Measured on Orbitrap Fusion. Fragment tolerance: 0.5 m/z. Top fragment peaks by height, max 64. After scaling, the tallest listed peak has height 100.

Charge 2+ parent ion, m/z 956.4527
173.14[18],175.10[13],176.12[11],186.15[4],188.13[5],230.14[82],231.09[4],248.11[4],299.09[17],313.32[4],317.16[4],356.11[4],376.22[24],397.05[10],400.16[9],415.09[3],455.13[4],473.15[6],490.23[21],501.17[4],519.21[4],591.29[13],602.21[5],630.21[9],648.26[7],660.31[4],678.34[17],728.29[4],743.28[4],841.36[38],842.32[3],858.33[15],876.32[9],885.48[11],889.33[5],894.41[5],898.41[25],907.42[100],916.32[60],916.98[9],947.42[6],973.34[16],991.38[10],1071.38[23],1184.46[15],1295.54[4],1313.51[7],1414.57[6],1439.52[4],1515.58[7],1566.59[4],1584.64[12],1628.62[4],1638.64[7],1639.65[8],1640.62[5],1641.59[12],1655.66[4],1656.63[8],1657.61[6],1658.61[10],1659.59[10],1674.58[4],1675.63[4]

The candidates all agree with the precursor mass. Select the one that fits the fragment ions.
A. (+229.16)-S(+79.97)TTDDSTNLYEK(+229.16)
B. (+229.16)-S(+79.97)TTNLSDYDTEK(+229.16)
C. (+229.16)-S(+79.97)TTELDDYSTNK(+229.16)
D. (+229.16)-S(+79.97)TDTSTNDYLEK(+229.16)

C
In terms of matched b and y ions, the counts are 6 for A, 5 for B, 12 for C and 4 for D.

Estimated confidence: fairly confident, 90%
Alternative assignments: (+229.16)-ST(+79.97)TELDDYSTNK(+229.16) (doubtful, 5%)
Labelled peaks, assuming the first: y1+ 376.22; y2+ 490.23; y3+ 591.29; y4+ 678.34; y8+ 1184.46; y9+ 1313.51; y10+ 1414.57; y11+ 1515.58; b1+ 397.05; b4+ 728.29; y2-NH3+ 473.15; y4-H2O+ 660.31; y9-H2O+ 1295.54; y9-H2O++ 648.26; b2-H3PO4+ 400.16; b3-H3PO4+ 501.17; b4-H3PO4+ 630.21; b5-H3PO4+ 743.28; b6-H3PO4+ 858.33; b7-H3PO4+ 973.34; y5+ or b5+ 841.36; b7+ or y7+ 1071.38; prec-H3PO4++ 907.42; prec-H2O++ 947.42